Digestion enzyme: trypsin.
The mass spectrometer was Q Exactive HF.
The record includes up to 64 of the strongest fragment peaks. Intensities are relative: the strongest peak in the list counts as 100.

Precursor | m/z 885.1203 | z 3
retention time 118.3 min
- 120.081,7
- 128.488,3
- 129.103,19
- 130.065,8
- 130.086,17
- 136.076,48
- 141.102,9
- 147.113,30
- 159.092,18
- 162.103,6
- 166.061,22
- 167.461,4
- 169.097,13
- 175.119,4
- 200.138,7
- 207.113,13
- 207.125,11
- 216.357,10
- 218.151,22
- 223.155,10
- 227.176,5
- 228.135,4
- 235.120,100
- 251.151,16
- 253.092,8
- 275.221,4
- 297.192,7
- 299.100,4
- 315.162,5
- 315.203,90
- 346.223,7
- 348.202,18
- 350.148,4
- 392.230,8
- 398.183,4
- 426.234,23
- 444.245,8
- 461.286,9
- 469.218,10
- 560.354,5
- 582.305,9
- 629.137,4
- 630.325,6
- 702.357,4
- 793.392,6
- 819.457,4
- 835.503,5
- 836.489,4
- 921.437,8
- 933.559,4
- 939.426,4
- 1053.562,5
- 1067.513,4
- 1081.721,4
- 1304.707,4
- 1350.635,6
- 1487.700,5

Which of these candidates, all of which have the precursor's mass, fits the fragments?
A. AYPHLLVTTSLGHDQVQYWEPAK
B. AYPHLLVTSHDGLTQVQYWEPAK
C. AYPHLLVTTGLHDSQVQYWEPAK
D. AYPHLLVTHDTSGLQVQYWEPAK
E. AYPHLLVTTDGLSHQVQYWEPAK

The answer is AYPHLLVTTGLHDSQVQYWEPAK, option C. The b and y ion matches total 10 for A, 10 for B, 13 for C, 10 for D and 10 for E.

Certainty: very strong, 99%
What each peak is: 235.120 internal PH; 315.203 y3; 136.076 immonium Y; 147.113 y1; 426.234 y4-H2O; 218.151 y2; 129.103 y1-H2O; 348.202 b6++; 159.092 immonium W; 130.086 y1-NH3; 251.151 internal HL; 169.097 internal PA; 207.113 a2; 207.125 internal PH-CO; 469.218 b4; 223.155 internal HL-CO; 141.102 internal PA-CO; 582.305 b5; 461.286 internal PHLL; 921.437 y7; 253.092 internal HD; 444.245 y4; 200.138 y2-H2O; 297.192 y3-H2O; 793.392 y6; 1350.635 y11; 630.325 y5; 1053.562 b10; 560.354 internal PHLLV; 1487.700 y12; 227.176 internal LL; 350.148 internal YW; 398.183 internal YPH; 228.135 internal QV